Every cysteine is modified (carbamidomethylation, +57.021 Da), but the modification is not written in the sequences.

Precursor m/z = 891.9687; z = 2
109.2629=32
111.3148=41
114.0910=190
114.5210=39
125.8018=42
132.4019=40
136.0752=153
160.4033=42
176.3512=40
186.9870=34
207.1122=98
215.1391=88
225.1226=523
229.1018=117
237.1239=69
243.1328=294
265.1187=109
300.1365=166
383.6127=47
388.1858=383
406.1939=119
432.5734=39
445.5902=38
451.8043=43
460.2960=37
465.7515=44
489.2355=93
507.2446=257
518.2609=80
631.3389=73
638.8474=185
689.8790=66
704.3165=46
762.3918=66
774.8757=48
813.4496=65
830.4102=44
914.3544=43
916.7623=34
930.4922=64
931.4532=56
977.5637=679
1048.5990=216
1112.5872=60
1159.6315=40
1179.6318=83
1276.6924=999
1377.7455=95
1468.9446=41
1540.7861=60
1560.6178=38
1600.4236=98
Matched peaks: y12 1276.6924, y9 977.5637, b2-H2O 225.1226, b3-H2O 388.1858, b2 243.1328, b4 507.2446, y10 1048.5990, a1 114.0910, y12(2+) 638.8474, int(PMA) 300.1365, Y immonium 136.0752, b3 406.1939, int(PM) 229.1018, int(TY) 265.1187, y13 1377.7455, b4-H2O 489.2355, a2 215.1391, y11 1179.6318, int(PGSYL) 518.2609, int(PGSYLI) 631.3389, int(TY-CO) 237.1239, y14-NH3(2+) 762.3918, y14 1540.7861
First choice: [Acetyl]-VTYTPMAPGSYLISIK
Assignment confidence: highly likely, 90%
Chemical formula: C83H131N17O24S
Calculated mass: 1781.9274 Da
Matched intensity: 78%
Bond coverage: 6 of 15
Protein's organism: Homo sapiens
Measured neutral mass: 1781.923 Da

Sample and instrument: The origin of the sample is Homo sapiens. Cleavage enzyme: trypsin. Fragmentation used: HCD.